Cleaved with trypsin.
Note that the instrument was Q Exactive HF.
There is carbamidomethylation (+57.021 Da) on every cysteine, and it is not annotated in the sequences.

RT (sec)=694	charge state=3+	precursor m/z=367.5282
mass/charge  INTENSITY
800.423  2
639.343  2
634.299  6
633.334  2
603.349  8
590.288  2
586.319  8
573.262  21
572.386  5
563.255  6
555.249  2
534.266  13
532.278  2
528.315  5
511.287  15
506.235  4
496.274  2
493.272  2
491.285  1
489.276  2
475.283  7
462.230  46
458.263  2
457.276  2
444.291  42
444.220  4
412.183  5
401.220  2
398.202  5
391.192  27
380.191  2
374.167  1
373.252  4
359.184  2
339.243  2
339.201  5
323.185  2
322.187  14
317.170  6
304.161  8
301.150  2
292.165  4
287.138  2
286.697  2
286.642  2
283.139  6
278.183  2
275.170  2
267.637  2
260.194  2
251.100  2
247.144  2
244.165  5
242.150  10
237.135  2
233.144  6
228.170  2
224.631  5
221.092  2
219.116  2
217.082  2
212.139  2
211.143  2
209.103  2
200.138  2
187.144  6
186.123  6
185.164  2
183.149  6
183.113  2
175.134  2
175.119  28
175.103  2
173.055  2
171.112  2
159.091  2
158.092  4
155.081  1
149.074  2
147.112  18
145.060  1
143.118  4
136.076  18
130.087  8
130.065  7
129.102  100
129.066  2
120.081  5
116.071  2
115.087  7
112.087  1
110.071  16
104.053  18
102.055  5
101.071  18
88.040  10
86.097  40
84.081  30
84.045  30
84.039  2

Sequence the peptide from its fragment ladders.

The precursor appears at m/z 367.5282 with charge 3+; its neutral mass is 1099.563 Da.

y series, read from the C-terminus, beginning at water plus a proton (19.018):
y1 175.119: +156.101 = R
y2 304.161: +129.042 = E
y3 391.192: +87.031 = S
y4 462.230: +71.038 = A
y5 590.288: +128.058 = Q
y7 800.423: +210.135 = a gap that fits L/I + P (order open)
Delta mass, final y ion to intact peptide (MH+): 300.15 = residues left unassigned

b fragments, read from the N-terminus, starting with one proton (1.007):
b2 173.055: +172.048 = a gap that fits D + G (order open)
b3 301.150: +128.095 = K
b4 398.202: +97.052 = P
b5 511.287: +113.085 = L/I
b6 639.343: +128.056 = Q

These singly charged ions give only part of the sequence: <gap 172.048>KPLQASER. Any L could be I.

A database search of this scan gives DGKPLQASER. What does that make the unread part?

172.048 = DG (calculated 172.048)
The whole peptide comes to 1099.562 Da, against 1099.563 measured.

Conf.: 99%
Peak annotations:
* 462.23 = y4
* 86.10 = immonium L/I
* 84.05 = immonium E-H2O
* 84.08 = immonium K-NH3
* 175.12 = y1
* 391.19 = y3
* 573.26 = y5-NH3
* 101.07 = immonium Q
* 511.29 = b5
* 88.04 = a1
* 304.16 = y2
* 283.14 = b3-H2O
* 102.06 = immonium E
* 339.20 = internal PLQ
* 398.20 = b4
* 158.09 = y1-NH3
* 444.22 = y4-H2O
* 286.64 = y5-H2O++
* 247.14 = b5-H2O++
* 590.29 = y5
* 639.34 = b6
* 173.06 = b2
* 380.19 = b4-H2O
* 493.27 = y9++
* 287.14 = y2-NH3
* 301.15 = b3
* 800.42 = y7
* 112.09 = immonium R-NH3
* 145.06 = a2
* 374.17 = y3-NH3